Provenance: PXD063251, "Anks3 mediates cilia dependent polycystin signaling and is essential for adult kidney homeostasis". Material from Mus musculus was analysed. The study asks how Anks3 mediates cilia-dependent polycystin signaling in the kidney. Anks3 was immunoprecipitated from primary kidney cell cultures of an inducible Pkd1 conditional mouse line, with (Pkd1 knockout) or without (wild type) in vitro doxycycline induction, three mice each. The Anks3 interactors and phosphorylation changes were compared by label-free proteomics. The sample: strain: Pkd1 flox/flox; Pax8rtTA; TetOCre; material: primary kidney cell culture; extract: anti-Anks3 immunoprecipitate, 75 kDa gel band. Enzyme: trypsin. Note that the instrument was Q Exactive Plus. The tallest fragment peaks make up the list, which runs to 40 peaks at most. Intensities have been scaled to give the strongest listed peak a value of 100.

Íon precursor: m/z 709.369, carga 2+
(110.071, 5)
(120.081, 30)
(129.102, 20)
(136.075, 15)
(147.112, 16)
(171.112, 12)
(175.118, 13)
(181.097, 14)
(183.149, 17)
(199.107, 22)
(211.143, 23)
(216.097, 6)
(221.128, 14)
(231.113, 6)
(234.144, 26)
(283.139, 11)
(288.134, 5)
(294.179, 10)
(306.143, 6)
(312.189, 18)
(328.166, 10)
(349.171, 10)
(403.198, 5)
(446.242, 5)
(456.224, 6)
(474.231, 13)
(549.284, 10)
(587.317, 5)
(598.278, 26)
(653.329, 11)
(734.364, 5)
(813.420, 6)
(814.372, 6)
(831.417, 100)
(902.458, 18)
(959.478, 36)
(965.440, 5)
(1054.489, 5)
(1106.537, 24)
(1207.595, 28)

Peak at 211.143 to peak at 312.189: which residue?
Gap of 101.046 observed, consistent with residue mass 101.048 for threonine (T).

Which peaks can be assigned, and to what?
* 120.081 = immonium F
* 129.102 = y1-H2O
* 147.112 = y1
* 171.112 = internal-PT-CO
* 181.097 = internal-PT-H2O
* 183.149 = a2
* 199.107 = internal-PT
* 211.143 = b2
* 216.097 = internal-QS
* 234.144 = y2
* 283.139 = internal-PGQ
* 288.134 = internal-TFG-H2O
* 294.179 = b3-H2O
* 306.143 = internal-TFG
* 312.189 = b3
* 349.171 = y3
* 403.198 = internal-PTFG
* 474.231 = internal-PTFGA
* 549.284 = y5
* 587.317 = b6
* 598.278 = internal-PGQSLD
* 734.364 = y7
* 831.417 = y8
* 902.458 = y9
* 959.478 = y10
* 1106.537 = y11
* 1207.595 = y12

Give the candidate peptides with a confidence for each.
LPTFGAPGQSLDSK (99%)

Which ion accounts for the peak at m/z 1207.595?
m/z 1207.595 is identified as y12, representing the last 12 residues (TFGAPGQSLDSK), charge 1+.